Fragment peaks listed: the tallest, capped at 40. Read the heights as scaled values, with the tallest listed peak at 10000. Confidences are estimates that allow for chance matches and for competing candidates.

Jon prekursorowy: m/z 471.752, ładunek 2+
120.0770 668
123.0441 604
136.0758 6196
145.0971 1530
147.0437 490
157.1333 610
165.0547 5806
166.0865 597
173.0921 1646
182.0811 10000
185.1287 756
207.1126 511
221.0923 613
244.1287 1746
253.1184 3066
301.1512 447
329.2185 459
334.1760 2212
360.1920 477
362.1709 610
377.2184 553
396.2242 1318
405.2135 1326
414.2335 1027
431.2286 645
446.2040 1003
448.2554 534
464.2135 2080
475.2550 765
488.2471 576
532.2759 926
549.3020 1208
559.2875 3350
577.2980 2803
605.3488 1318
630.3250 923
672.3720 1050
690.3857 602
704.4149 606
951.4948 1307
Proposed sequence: TAAIGYLAY
Chance of being right: 99%
Modifications: none; Formula: C45H67N9O13; Calculated mass: 941.4858 Da; Intensity explained: 65%; Cleavages seen: 6 of 8; Protein match: CDGSH iron-sulfur domain-containing protein 1 (CISD1, Q9NZ45); Observed mass: 941.489 Da; Order not shown by the fragments: T1-A2, I4-G5
Fragment assignments: 182.0811: y_1, 136.0758: imm(Y), 559.2875: b_6-H2O, 253.1184: y_2, 577.2980: b_6, 334.1760: int IGY, 244.1287: b_3, 173.0921: b_2, 145.0971: a_2, 405.2135: int AIGY, 396.2242: b_5-H2O, 549.3020: a_6, 672.3720: b_7-H2O, 414.2335: b_5, 185.1287: int AI, 221.0923: int GY, 157.1333: int AI-CO, 690.3857: b_7

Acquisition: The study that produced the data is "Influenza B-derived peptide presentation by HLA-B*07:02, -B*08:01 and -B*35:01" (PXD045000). The sample under study is from Homo sapiens. Sample details: strain: C1R.B*35:01; material: B-lymphoblastoid cells; genotype: transfected with HLA-B*35:01; treatment: uninfected; extract: HLA class I peptides immunopurified with W6/32 antibody; fraction: pool 2. These are peptides measured without any protease digest. The instrument in this experiment was Q Exactive.